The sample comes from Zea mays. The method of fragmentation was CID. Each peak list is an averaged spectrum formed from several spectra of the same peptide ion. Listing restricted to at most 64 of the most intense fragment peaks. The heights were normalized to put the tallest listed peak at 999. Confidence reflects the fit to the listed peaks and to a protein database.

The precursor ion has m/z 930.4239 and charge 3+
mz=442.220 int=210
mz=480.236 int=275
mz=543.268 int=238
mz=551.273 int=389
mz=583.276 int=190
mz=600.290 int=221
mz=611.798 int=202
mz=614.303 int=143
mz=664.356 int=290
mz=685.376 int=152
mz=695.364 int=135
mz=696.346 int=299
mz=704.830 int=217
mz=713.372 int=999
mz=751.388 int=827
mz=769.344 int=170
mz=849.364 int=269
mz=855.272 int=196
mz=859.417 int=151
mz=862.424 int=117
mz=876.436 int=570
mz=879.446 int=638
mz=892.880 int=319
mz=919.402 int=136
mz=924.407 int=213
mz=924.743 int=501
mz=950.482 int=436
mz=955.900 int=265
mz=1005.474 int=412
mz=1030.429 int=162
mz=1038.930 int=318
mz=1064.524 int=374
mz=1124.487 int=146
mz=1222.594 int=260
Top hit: VNIDTGLYESC(+57.02)EGEGTNAQSLADFAK [0.99]
Mods: carbamidomethylation on C11; Calculated mass: 2788.2498 Da; Stretches of unproven order: V1-D4, G13-E14, G15-T16, D23-K26
Assigned peaks:
mz=442.220 int=210 "b4"
mz=480.236 int=275 "y4"
mz=543.268 int=238 "b5"
mz=551.273 int=389 "y5"
mz=583.276 int=190 "?"
mz=600.290 int=221 "b6"
mz=611.798 int=202 "y12²⁺"
mz=614.303 int=143 "?"
mz=664.356 int=290 "y6"
mz=685.376 int=152 "a7"
mz=695.364 int=135 "b7-H2O"
mz=696.346 int=299 "b7-NH3"
mz=704.830 int=217 "y14²⁺"
mz=713.372 int=999 "b7"
mz=751.388 int=827 "y7"
mz=769.344 int=170 "y15²⁺"
mz=849.364 int=269 "y16²⁺"
mz=855.272 int=196 "?"
mz=859.417 int=151 "b8-NH3"
mz=862.424 int=117 "y8-NH3"
mz=876.436 int=570 "b8"
mz=879.446 int=638 "y8"
mz=892.880 int=319 "y17²⁺"
mz=919.402 int=136 "?"
mz=924.407 int=213 "p-H2O³⁺"
mz=924.743 int=501 "p-NH3³⁺"
mz=950.482 int=436 "y9"
mz=955.900 int=265 "?"
mz=1005.474 int=412 "b9"
mz=1030.429 int=162 "?"
mz=1038.930 int=318 "y19²⁺"
mz=1064.524 int=374 "y10"
mz=1124.487 int=146 "?"
mz=1222.594 int=260 "y12"